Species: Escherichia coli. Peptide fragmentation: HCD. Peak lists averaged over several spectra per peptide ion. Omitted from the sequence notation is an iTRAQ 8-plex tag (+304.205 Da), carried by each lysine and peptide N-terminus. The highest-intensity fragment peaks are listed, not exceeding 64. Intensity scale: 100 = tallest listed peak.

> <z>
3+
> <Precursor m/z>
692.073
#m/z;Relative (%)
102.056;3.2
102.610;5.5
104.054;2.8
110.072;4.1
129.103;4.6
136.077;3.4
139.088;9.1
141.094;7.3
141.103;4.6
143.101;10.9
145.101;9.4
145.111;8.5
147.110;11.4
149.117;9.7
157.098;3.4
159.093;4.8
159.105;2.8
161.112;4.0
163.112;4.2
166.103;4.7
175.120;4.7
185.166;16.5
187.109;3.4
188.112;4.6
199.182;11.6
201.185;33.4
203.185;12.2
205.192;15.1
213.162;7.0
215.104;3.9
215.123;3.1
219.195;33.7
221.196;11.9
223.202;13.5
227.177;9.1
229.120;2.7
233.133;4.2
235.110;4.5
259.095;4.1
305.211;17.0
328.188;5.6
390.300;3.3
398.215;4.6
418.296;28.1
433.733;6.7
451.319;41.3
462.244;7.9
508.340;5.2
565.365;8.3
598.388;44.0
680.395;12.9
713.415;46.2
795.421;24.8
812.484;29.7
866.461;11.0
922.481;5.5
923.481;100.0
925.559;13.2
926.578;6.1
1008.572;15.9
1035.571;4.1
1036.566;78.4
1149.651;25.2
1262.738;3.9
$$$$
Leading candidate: LFDDAGLILVDFK [almost certain]
Mods: only the fixed ones; Bond coverage: 12 of 12; From protein: Phosphoribosylaminoimidazole-succinocarboxamide synthase (purC, P0A7D7); Position in protein: 165-177; Order taken from the database: none
Ions assigned:
| m/z | ion |
|---|---|
| 451.319 | y1 |
| 598.388 | y2 |
| 713.415 | y3 |
| 812.484 | y4 |
| 925.559 | y5 |
| 418.296 | b1 |
| 565.365 | b2 |
| 680.395 | b3 |
| 795.421 | b4 |
| 866.461 | b5 |
| 923.481 | b6 |
| 1036.566 | b7 |
| 1149.651 | b8 |
| 1262.738 | b9 |
| 390.300 | a1 |
| 1008.572 | a7 |
| 185.166 | LV-CO internal |
| 187.109 | VD-CO internal |
| 199.182 | LI-CO internal |
| 213.162 | LV internal |
| 215.104 | VD internal |
| 227.177 | LI internal |
| 328.188 | LVD internal |
| 305.211 | tag ion |
| 926.578 | y5 M+1 |